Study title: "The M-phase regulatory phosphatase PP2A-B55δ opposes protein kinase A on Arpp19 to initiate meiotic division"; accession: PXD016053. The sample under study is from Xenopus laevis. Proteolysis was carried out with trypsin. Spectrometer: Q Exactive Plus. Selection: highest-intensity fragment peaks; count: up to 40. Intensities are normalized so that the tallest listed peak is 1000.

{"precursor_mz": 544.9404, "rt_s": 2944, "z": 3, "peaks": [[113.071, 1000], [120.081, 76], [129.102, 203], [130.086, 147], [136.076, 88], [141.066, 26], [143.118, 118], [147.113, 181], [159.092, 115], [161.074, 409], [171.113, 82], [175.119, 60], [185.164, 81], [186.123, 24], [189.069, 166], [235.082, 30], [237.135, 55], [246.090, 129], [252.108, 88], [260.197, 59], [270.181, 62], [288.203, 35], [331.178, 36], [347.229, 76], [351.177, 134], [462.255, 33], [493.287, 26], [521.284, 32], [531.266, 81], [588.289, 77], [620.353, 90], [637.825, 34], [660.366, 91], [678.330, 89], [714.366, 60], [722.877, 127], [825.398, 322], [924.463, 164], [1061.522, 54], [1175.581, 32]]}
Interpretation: GMGLVNHVFSEDSLK [0.99]
Modifications: none | Molecular formula: C71H113N19O23S | Monoisotopic mass: 1631.7977 Da | Share of listed intensity explained: 63% | Residues whose order the peaks leave open: G1-M2, S10-E11
Fragment annotation: 120.081 imm. F; 129.102 y1-H2O; 130.086 y1-NH3; 143.118 internal GL-CO; 147.113 y1; 161.074 a2; 171.113 internal GL; 189.069 b2; 237.135 internal HV; 246.090 b3; 252.108 internal NH; 260.197 y2; 270.181 internal GLV; 347.229 y3; 351.177 internal VNH; 462.255 y4; 531.266 y9²⁺; 588.289 y10²⁺; 637.825 y11²⁺; 678.330 y6; 714.366 y13-NH3²⁺; 722.877 y13²⁺; 825.398 y7; 924.463 y8; 1061.522 y9